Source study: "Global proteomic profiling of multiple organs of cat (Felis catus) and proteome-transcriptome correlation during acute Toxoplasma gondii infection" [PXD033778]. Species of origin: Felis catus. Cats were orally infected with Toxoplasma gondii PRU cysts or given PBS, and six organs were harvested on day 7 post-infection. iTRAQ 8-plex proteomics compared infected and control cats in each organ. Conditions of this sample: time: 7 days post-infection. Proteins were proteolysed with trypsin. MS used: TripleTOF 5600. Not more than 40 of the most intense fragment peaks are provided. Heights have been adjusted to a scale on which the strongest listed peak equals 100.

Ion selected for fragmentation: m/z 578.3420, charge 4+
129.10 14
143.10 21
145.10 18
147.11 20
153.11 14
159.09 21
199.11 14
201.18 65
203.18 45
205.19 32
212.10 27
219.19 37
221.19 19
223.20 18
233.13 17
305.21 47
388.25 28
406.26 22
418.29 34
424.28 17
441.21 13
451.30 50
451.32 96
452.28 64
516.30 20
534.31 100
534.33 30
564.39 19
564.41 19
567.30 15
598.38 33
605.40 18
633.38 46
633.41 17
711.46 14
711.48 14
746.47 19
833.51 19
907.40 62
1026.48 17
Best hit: [+304.2054]-TQVLSPNTQNVLIFK[+304.2054]
P(correct): 99%
Mods: an iTRAQ 8-plex tag on the N-terminus and an iTRAQ 8-plex tag on K15 | Formula: C91[13C]14H176N26[15N]2O29 | Precursor error: -7.8 ppm | Backbone bonds with an ion: 8 of 14 | Protein: Galactokinase 2 (GALK2, A0ABI7YA10) | Location: 322-336
What each peak is: {"y1": 451.32, "y2": 598.38, "y3": 711.48, "b1": 406.26, "b2": 534.31, "b3": 633.38, "b4": 746.47, "b5": 833.51, "b2-18": 516.30, "a3": 605.40, "internal PNTQ": 441.21, "whole tag": 305.21}